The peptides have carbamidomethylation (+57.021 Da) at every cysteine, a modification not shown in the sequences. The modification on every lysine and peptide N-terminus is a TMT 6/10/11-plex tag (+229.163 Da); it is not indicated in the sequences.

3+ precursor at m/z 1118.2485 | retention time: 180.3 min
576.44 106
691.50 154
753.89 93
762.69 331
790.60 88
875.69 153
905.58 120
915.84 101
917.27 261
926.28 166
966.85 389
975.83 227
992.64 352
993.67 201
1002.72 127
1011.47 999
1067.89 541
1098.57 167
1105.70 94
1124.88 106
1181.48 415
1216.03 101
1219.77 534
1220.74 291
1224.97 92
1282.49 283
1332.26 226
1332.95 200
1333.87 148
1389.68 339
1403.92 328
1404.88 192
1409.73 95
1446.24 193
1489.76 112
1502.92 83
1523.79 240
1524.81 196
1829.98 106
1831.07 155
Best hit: ENQGSHESPTLNPETVAINLSDVDLSK
Chance of being right: 0.99
Alternative assignments: none in contention
Modifications: only the fixed ones
Monoisotopic mass: 3351.7200 Da
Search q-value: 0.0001
Protein: Tumor necrosis factor receptor superfamily member 6 (FAS, P25445)
Position in protein: 205-231
Observed mass: 3351.724 Da
Order taken from the database: E1-S8, P9-L11, P13-E14, L25-K27
Annotation:
ion	m/z
b7 or b17^2	1011.47
b18^2	1067.89
y9	1219.77
b20^2	1181.48
y7	992.64
b12^2	762.69
y11	1403.92
y9 isotope	1220.74
b22^2	1282.49
b15-H2O^2	917.27
b12	1523.79
b16^2	975.83
y7 isotope	993.67
y10	1332.95
b12 isotope	1524.81
y11 isotope	1404.88
b8	1098.57
b15^2	926.28
y4	691.50
b14^2	875.69
y10 isotope	1333.87
y6	905.58
b19^2	1124.88
y15	1829.98
y3	576.44
y15^2	915.84
b11	1409.73
y8	1105.70
b21^2	1224.97
y5	790.60
y12	1502.92

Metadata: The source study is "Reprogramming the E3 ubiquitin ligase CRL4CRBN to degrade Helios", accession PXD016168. Species of origin: Homo sapiens. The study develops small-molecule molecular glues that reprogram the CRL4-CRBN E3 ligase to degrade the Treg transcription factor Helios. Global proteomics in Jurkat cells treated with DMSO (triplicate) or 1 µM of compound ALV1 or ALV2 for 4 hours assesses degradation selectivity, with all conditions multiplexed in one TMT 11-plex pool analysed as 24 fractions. Recorded for this sample: run type: fraction series; strain: Jurkat; material: cells; health: T-cell acute lymphoblastic leukemia cell line; time: 4 hours; tmt channels: vehicle (DMSO) x3, ALV1 1 µM, ALV2 1 µM; fraction: 21. Digestion enzyme: trypsin. Instrument: Orbitrap Fusion Lumos; fragmentation: CID. MS2 resolution: low (0.5 m/z tolerance).